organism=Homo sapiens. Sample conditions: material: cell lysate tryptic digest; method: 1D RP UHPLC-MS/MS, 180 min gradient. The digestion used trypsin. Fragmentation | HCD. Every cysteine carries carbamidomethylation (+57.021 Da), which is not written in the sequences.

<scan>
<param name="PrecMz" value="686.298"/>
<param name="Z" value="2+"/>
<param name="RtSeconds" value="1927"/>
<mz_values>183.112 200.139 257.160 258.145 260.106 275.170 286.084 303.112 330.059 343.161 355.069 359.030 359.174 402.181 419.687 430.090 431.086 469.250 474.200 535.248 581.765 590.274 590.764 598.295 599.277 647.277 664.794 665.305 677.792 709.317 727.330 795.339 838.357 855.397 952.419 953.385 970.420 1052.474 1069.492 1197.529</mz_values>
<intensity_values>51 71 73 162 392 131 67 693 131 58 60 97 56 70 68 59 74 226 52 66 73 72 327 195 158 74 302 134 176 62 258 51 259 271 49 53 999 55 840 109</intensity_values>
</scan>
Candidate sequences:
1. [Carbamyl]-MQVDQEEGHQK (confidence 99%)
PTMs: carbamylation on the N-terminus; Monoisotopic mass: 1370.5885 Da; Bonds covered: 8 of 10
Identified fragments:
- y2-H2O, 257.160
- y2-NH3, 258.145
- y2, 275.170
- b2-NH3, 286.084
- b2, 303.112
- internal QVD, 343.161
- b3, 402.181
- y7-NH3^2+, 419.687
- y4, 469.250
- y9^2+, 535.248
- y10-H2O^2+, 590.274
- y10-NH3^2+, 590.764
- y5, 598.295
- y10^2+, 599.277
- prec-NH3^2+, 677.792
- y6-H2O, 709.317
- y6, 727.330
- y7-NH3, 838.357
- y7, 855.397
- y8-H2O, 952.419
- y8-NH3, 953.385
- y8, 970.420
- y9-NH3, 1052.474
- y9, 1069.492
- y10, 1197.529